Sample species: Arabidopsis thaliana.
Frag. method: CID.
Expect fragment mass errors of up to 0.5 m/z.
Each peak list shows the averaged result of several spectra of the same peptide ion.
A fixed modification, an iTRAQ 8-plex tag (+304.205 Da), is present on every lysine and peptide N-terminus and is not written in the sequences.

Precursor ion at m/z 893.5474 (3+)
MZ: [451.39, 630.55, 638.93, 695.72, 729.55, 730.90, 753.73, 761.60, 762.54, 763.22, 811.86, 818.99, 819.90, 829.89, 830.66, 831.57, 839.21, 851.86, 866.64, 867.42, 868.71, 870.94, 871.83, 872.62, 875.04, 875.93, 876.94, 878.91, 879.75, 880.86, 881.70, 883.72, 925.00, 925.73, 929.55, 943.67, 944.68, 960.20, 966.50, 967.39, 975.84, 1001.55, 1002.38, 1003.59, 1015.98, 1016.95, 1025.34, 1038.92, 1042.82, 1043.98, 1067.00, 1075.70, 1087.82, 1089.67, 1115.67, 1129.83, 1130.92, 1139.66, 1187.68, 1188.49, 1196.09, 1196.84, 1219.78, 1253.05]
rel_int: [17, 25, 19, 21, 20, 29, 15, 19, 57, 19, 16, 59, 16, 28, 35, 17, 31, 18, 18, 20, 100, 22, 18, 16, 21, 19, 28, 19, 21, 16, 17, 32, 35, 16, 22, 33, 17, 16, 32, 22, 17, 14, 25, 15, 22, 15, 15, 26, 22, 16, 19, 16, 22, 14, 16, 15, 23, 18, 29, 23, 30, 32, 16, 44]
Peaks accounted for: 630.55 y5 | 729.55 y6 | 762.54 b9^2+ | 818.99 b10^2+ | 830.66 y7 | 831.57 y7 M+1 | 868.71 b11^2+ | 925.00 b12^2+ | 943.67 y8 | 944.68 y8 M+1 | 975.84 b13^2+ | 1025.34 b14^2+ | 1042.82 y9 | 1043.98 y9 M+1 | 1075.70 b15^2+ | 1253.05 b18^2+
Likeliest peptide: LKEGVTATDLVLTVTQILR
Assignment confidence: firm, 99%
Modified residues: only the fixed ones | Elemental formula: C106[13C]14H212N30[15N]2O35 | Theoretical neutral mass: 2677.6203 Da | Residues whose order the peaks leave open: L1-D9, Q16-L18